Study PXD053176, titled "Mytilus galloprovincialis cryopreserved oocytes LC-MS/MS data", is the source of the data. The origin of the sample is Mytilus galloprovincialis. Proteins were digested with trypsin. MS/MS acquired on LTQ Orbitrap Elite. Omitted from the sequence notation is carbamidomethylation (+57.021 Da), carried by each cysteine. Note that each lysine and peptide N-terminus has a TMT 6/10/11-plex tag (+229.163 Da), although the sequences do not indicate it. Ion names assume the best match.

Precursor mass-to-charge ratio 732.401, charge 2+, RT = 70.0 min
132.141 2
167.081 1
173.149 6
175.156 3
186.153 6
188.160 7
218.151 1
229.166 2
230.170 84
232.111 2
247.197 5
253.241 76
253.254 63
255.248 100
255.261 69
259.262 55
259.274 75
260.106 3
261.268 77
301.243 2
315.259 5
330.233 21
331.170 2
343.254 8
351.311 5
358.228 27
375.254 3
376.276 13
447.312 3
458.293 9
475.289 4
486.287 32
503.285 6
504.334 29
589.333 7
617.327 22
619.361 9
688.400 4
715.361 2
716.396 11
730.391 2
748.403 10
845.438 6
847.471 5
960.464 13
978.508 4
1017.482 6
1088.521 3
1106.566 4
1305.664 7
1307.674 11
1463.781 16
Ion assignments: 376.276 = y1 +K, 447.312 = y2 +A, 504.334 = y3 +G, 619.361 = y4 +D, 748.403 = y5 +E, 847.471 = y6 +V, 978.508 = y7 +M, 1106.566 = y8 +Q, 358.228 = b1 +Q, 486.287 = b2 +Q, 617.327 = b3 +M, 716.396 = b4 +V, 845.438 = b5 +E, 960.464 = b6 +D, 1017.482 = b7 +G, 1088.521 = b8 +A, 730.391 = y5-H2O, 330.233 = a1, 458.293 = a2, 589.333 = a3, 688.400 = a4, 230.170 = whole tag
Shortlist:
1) QQMVEDGAK: confident, 99%
Calculated monoisotopic mass: 1462.7856 Da | Protein's organism: Mytilus galloprovincialis